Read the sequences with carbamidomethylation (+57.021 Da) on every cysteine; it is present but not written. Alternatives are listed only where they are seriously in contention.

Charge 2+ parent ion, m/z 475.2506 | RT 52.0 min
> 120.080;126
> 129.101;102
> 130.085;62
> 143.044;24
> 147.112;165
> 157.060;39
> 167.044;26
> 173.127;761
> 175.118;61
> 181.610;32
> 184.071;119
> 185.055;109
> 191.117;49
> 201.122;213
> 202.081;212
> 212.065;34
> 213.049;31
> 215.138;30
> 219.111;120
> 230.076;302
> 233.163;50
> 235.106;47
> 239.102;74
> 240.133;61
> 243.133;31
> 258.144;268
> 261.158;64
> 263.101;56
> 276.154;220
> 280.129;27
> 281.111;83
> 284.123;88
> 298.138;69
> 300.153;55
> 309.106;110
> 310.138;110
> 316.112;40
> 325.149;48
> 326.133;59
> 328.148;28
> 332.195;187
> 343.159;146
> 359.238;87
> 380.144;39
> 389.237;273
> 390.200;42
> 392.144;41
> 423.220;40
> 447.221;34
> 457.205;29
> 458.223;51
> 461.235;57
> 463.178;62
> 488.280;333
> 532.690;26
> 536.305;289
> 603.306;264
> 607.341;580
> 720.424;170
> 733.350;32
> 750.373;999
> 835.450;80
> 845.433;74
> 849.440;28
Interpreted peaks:
ion	m/z
y1 +K	147.112
y2 +E	276.154
y3 +L	389.237
y4 +F	536.305
y5 +A	607.341
y6 +L	720.424
y7 +D	835.450
b2 +ND	230.076
b3 +L	343.159
y1-H2O	129.101
y1-NH3	130.085
y2-H2O	258.144
b2-H2O	212.065
b2-NH3	213.049
b3-H2O	325.149
b3-NH3	326.133
a2	202.081
internal DLA	300.153
internal LAF	332.195
internal FLE	390.200
internal DLAF	447.221
internal AFLE	461.235
immonium F	120.080
Proposed peptide: NDLAFLEK
Probability correct: 0.99
Alternatives: -
Chemical formula: C43H68N10O14
Mass error: -5.3 ppm
Share of listed intensity explained: 43%
Backbone bonds with an ion: 7 of 7
Observed mass: 948.487 Da
Residues the ladder does not order: none

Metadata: Peptides were produced with trypsin as the protease. Spectra were recorded on Orbitrap Fusion Lumos using HCD fragmentation.